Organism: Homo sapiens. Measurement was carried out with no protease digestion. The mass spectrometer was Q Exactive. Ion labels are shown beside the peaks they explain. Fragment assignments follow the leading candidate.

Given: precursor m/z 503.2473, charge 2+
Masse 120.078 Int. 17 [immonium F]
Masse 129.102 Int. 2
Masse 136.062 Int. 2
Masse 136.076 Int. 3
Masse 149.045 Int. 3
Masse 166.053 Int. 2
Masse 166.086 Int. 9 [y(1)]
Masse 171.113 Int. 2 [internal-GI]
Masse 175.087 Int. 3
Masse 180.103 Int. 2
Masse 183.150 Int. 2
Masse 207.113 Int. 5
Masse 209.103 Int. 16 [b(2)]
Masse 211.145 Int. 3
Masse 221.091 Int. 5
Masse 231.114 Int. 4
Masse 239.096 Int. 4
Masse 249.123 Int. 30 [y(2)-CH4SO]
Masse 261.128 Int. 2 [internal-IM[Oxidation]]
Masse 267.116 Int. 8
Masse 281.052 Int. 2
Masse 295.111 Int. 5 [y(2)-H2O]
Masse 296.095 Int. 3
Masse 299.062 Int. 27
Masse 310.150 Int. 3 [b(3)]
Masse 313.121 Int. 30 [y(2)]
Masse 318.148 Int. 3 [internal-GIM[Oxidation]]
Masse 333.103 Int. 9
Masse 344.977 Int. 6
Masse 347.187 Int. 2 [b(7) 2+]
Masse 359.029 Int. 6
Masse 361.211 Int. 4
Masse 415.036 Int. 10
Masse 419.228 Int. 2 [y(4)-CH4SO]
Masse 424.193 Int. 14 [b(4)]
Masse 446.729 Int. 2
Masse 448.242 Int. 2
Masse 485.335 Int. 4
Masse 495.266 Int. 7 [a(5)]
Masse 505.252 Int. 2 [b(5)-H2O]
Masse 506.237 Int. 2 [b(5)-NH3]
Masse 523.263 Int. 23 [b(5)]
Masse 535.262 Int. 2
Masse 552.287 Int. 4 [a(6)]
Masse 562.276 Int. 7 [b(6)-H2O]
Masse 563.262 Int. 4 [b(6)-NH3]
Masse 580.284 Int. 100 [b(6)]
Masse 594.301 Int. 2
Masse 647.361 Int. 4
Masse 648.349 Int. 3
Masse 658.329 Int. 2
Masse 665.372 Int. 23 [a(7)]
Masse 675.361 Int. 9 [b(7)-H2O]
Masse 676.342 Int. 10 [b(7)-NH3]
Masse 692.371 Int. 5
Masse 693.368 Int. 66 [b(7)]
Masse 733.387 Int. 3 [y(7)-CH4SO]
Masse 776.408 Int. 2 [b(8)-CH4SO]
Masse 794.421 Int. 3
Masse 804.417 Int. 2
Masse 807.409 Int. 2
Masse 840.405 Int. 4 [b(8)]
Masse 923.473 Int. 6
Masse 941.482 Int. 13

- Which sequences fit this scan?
  HATNVGIM[Oxidation]F
Estimated probability: 99%
Not ruled out: -

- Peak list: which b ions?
  b2, b3, b4, b5, b6, b7 and b8.

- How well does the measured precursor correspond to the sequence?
  Theory gives m/z 503.2448; the error is then +5.1 ppm.

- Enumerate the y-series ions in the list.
  y1 and y2.